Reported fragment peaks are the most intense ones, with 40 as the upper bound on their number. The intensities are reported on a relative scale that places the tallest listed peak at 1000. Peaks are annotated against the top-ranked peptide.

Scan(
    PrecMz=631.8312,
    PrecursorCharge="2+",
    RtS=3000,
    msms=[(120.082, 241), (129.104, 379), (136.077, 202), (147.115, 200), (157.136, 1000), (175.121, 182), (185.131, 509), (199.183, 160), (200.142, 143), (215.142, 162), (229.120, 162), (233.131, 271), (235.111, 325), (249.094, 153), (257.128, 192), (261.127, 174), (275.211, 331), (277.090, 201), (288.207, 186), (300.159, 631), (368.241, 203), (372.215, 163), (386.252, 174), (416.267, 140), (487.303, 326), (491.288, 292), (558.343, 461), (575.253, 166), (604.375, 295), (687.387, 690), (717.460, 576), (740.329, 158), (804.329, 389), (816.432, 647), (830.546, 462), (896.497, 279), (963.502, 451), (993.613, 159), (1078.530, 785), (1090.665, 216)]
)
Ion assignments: {"175.12": "y1+ +R", "288.21": "y2+ +L", "416.27": "y3+ +Q", "487.30": "y4+ +A", "558.34": "y5+ +A", "687.39": "y6+ +E", "816.43": "y7+ +E", "963.50": "y8+ +F", "1078.53": "y9+ +D", "185.13": "b2+ +AL", "300.16": "b3+ +D", "157.14": "a2+", "229.12": "internal LD", "120.08": "F immonium"}
First choice: ALDFEEAAQLR
Reliability: confident, 99%
Next best: none
Modified residues: none
Mass error: +13.9 ppm
Intensity explained: 50%
Backbone bonds with an ion: 9 of 10
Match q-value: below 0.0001
Taxon: Leuconostoc gelidum
Measured neutral mass: 1261.648 Da
Order taken from the database: A1-L2
Probable second peptide in the scan: M[Oxidation]EANLDNPYILITDKK/3 at m/z 632.00, with y1+ 147.12, y2+ 275.21, b2+ 277.09, y4+ 491.29, b5+ 575.25, y5+ 604.38, y6+ 717.46, b7+ 804.33, y7+ 830.55, y8+ 993.61, y9+ 1090.67

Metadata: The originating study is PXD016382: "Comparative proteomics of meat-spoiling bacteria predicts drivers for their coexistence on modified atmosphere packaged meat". Recorded for this sample: material: bacterial cells; medium: meat simulation medium; time: exponential growth phase. The proteins underwent trypsin digestion. Run on Q Exactive HF-X, fragmented with HCD.